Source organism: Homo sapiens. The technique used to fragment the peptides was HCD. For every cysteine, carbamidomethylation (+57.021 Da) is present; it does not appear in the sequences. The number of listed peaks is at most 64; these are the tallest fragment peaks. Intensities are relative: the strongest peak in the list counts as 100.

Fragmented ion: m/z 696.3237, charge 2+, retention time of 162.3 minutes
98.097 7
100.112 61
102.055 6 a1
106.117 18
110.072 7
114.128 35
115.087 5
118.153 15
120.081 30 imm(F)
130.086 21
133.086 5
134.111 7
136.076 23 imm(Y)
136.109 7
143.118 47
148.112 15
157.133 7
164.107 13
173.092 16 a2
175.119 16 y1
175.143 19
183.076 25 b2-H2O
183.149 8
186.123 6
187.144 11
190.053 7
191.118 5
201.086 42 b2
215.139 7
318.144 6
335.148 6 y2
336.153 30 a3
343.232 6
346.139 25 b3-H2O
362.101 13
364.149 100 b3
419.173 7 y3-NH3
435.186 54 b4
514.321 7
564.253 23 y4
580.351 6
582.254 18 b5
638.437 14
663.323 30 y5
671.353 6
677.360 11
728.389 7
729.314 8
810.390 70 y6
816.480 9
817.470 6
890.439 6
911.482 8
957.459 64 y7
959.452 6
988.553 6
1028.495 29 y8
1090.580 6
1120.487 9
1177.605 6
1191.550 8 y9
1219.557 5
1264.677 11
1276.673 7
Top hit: (ac)-SAYAFFVQTCR - firm
Modified residues: acetylation on the N-terminus
Formula: C63H90N16O18S
Cleavages seen: 8 of 10
Protein match: High mobility group protein B3 (HMGB3, O15347)
Taxon: Homo sapiens
Residues the ladder does not order: S1-A2, Q8-T9